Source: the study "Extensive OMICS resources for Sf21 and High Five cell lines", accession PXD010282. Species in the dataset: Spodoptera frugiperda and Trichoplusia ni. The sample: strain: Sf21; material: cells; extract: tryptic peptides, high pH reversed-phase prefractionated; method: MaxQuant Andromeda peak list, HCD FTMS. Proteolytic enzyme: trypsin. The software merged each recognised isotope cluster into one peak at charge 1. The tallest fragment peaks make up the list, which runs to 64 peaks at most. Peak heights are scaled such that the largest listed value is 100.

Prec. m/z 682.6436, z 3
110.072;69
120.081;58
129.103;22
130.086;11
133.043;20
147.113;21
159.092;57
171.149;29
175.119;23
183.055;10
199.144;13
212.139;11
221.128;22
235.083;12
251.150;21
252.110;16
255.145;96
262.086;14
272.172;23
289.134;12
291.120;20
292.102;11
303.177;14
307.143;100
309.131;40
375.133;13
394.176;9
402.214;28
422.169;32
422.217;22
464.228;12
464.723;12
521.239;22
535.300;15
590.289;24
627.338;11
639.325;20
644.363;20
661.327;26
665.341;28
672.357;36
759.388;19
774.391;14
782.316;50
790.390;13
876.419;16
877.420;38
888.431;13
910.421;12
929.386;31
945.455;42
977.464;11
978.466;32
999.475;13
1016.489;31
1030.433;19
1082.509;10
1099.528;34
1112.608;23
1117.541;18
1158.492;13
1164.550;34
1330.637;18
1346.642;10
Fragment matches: y1 +K (147.113), y2 +C[Carbamidomethyl] (307.143), y3 +D (422.169), y4 +V (521.239), y6 +TC[Carbamidomethyl] (782.316), y7 +F (929.386), y8 +T (1030.433), y10 +GA (1158.492), b3 +GNH (309.131), b4 +I (422.217), b5 +L (535.300), b6 +H (672.357), b7 +S (759.388), b8 +E (888.431), b9 +G (945.455), b10 +A (1016.489), b11 +T (1117.541), y1-H2O (129.103), y1-NH3 (130.086), y2-H2O (289.134), b3-H2O (291.120), b3-NH3 (292.102), b9-H2O 2+ (464.228), b11-H2O (1099.528), a6 (644.363), int HI (251.150), int NH (252.110), int TC[Carbamidomethyl] (262.086), int C[Carbamidomethyl]VD (375.133), Imm-H (110.072), Imm-F (120.081), Imm-C(cam) (133.043)
Proposed sequence: GNHILHSEGATFTC[Carbamidomethyl]VDC[Carbamidomethyl]K
ID confidence: 0.99
Elemental formula: C85H132N26O29S2
Calculated mass: 2044.9095 Da
Error: -0.3 ppm
Explained intensity: 55%
Backbone bonds with an ion: 14 of 17
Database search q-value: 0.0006
Source protein: SFRICE_014130 (LOC118280960, A0A2H1WE80)
Location: 627-644
Species: Spodoptera frugiperda
Measured neutral mass: 2044.909 Da
Stretches of unproven order: G1-H3, T13-C14